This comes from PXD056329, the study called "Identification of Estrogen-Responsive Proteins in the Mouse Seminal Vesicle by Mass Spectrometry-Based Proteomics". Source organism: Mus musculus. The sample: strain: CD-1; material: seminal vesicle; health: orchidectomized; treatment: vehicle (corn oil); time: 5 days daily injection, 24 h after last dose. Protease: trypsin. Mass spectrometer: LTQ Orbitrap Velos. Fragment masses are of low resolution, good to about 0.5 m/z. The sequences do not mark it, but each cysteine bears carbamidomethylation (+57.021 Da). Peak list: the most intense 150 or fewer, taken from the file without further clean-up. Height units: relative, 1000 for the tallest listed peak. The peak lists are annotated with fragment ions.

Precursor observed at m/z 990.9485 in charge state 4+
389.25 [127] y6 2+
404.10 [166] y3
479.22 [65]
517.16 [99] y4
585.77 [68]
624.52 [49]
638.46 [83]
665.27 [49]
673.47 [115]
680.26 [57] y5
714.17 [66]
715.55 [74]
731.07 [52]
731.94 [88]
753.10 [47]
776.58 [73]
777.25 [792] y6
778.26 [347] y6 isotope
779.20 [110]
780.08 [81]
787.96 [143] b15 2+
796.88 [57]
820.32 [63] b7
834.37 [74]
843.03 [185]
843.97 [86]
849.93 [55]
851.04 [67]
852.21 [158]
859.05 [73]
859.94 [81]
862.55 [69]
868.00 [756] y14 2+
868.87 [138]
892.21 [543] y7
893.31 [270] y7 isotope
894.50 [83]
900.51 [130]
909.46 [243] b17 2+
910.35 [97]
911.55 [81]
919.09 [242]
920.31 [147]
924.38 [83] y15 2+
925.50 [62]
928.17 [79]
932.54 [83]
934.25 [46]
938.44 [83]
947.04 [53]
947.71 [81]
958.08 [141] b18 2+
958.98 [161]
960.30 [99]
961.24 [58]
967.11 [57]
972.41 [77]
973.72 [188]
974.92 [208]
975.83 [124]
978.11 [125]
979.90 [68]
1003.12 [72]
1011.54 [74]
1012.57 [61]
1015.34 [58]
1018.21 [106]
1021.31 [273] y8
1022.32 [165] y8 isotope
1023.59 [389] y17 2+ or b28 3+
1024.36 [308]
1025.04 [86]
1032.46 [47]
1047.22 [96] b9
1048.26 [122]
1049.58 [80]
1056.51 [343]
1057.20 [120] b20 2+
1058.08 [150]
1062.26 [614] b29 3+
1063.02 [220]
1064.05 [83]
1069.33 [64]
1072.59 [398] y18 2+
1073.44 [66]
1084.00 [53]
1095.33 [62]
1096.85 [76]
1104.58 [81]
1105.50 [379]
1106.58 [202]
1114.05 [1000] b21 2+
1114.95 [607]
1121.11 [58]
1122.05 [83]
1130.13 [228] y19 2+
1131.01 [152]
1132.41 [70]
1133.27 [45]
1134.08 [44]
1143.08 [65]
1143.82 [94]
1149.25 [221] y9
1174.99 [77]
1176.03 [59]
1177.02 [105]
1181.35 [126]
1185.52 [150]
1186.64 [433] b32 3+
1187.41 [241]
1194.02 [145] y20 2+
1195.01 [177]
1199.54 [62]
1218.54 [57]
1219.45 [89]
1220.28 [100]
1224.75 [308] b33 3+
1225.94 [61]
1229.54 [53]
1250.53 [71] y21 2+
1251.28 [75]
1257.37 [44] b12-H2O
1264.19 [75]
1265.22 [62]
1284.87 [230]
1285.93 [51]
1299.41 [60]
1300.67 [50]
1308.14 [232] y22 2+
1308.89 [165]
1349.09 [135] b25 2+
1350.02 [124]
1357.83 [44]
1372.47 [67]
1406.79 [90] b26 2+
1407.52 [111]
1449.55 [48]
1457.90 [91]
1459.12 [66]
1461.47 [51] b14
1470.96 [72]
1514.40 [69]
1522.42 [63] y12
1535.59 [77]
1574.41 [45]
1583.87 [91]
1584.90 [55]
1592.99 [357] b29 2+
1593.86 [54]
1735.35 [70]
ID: ARENSDFVQGNGADLQDPAKIPDEEDQEDPYLNDR [firm]
PTMs: none
Mass error: -0.8 ppm
Matched intensity: 44%
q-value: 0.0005
Precursor neutral mass: 3959.765 Da